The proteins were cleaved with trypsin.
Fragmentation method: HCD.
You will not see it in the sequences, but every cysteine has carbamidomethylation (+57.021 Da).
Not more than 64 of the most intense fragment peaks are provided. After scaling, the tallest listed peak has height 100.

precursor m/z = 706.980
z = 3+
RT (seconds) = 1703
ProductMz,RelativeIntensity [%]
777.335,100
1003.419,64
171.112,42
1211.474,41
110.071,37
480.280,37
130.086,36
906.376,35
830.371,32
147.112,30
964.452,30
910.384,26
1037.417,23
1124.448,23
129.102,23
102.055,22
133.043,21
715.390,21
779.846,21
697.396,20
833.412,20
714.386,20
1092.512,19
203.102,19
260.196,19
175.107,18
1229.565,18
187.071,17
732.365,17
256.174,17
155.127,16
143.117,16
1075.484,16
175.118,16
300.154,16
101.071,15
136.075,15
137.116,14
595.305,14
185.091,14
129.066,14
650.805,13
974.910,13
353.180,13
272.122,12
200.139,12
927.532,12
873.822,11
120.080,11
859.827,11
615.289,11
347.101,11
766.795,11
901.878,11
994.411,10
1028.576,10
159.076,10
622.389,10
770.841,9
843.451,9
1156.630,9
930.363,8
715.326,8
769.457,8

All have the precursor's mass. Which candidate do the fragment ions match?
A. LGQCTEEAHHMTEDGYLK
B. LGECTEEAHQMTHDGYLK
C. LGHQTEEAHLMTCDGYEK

B
How many b and y ions match? 8 for A, 20 for B and 5 for C.

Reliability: 90%
Fragment annotation: {"101.07": "imm(Q)", "102.06": "imm(E)", "110.07": "imm(H)", "129.10": "y1-H2O", "130.09": "y1-NH3", "133.04": "imm(C(cam))", "136.08": "imm(Y)", "143.12": "a2", "147.11": "y1", "159.08": "int. GE-CO", "171.11": "b2", "187.07": "int. GE", "260.20": "y2", "300.15": "b3", "347.10": "int. GEC", "480.28": "y4", "595.31": "y5", "615.29": "y10++", "650.81": "y11++", "715.33": "y12++", "732.37": "y6", "770.84": "y13-H2O++", "779.85": "y13++", "830.37": "y14++", "833.41": "y7", "901.88": "y15-NH3++", "910.38": "y15++", "930.36": "b16++", "964.45": "y8", "974.91": "y16++", "994.41": "y17-H2O++", "1003.42": "y17++", "1075.48": "y9-NH3", "1092.51": "y9", "1229.57": "y10"}
Likely interfering peptide: TTSSMEPNEMMR [z=2] - y1 175.12, b2 203.10, y6 777.34, y7 906.38, y8 1037.42, y9 1124.45, y10 1211.47